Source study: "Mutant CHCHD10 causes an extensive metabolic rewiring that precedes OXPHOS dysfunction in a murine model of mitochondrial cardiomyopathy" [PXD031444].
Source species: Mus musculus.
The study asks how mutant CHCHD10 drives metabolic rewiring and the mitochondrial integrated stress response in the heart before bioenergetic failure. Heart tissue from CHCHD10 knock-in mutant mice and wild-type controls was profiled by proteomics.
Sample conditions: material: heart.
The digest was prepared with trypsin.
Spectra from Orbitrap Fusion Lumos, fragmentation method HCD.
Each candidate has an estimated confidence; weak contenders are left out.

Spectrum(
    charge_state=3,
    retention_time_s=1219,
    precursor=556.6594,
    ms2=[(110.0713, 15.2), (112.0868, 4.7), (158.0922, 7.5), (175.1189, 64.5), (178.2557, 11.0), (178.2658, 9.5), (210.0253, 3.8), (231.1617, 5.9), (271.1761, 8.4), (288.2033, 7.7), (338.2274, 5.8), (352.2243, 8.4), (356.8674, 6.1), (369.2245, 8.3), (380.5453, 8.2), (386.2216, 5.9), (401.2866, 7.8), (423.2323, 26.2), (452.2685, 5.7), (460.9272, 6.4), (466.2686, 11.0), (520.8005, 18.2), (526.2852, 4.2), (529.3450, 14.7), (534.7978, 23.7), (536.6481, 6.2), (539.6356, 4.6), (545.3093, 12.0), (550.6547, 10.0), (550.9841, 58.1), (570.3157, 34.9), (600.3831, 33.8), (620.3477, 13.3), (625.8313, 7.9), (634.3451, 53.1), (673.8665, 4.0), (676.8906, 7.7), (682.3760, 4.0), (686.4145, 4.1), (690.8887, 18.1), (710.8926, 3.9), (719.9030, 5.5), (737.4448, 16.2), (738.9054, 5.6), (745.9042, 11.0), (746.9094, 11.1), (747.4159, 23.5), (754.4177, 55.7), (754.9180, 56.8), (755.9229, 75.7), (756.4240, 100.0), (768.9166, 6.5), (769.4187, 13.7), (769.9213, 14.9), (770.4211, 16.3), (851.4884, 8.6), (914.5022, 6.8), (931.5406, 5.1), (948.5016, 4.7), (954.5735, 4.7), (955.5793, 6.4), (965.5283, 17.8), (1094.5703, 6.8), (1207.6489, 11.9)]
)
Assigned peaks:
175.1189,y1
288.2033,y2
401.2866,y3
529.3450,y4
600.3831,y5
737.4448,y6
369.2245,y6(2+)
851.4884,y7
965.5283,y8
1094.5703,y9
1207.6489,y10
231.1617,b1(2+)
352.2243,b3(2+)
466.2686,b5(2+)
534.7978,b6(2+)
570.3157,b7(2+)
634.3451,b8(2+)
690.8887,b9(2+)
158.0922,y1-NH3
271.1761,y2-NH3
948.5016,y8-NH3
686.4145,b3-NH3
914.5022,b5-NH3
526.2852,b6-NH3(2+)
625.8313,b8-NH3(2+)
682.3760,b9-NH3(2+)
550.6547,precursor-H2O(3+)
550.9841,precursor-NH3(3+)
110.0713,Imm-H
112.0868,Imm-R-NH3
Matches: {"(+304.21)-RLENNHAQLLR": "99%"}
Mods: a TMTpro tag on the N-terminus
Calculated monoisotopic mass: 1666.9552 Da
Mass error: +0.7 ppm
Matched intensity: 46%
Bonds covered: 10 of 10
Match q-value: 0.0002
Source protein: Caveolae-associated protein 2 (Cavin2, Q63918)
Order not shown by the fragments: none